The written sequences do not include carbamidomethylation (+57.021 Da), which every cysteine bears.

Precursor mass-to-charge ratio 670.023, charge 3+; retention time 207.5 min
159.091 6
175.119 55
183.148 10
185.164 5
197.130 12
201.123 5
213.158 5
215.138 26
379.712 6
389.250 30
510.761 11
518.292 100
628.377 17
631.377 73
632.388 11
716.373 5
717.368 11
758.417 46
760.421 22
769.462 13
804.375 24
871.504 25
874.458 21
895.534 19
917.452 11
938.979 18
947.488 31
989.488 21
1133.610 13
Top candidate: LPYRIDLFDNEIETLR picked at isotope +1
Probability: 90%
Fragment annotation:
175.119	y1
183.148	a2
197.130	TL-H2O internal
215.138	TL internal
379.712	b6++
389.250	y3
518.292	y4
631.377	y5
758.417	b6
760.421	y6
871.504	b7
874.458	y7
938.979	y15-NH3++
947.488	y15++
989.488	y8

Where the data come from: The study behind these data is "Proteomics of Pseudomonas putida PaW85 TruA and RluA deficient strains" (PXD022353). In terms of species, the sample is from Pseudomonas putida KT2440. Experimental condition: strain: PaW85 (KT2440 isogenic); material: whole cells; genotype: rluA deletion; medium: M9 glucose + casamino acids; time: mid-log phase. Peptides were generated by digestion with trypsin. MS instrument: LTQ Orbitrap XL.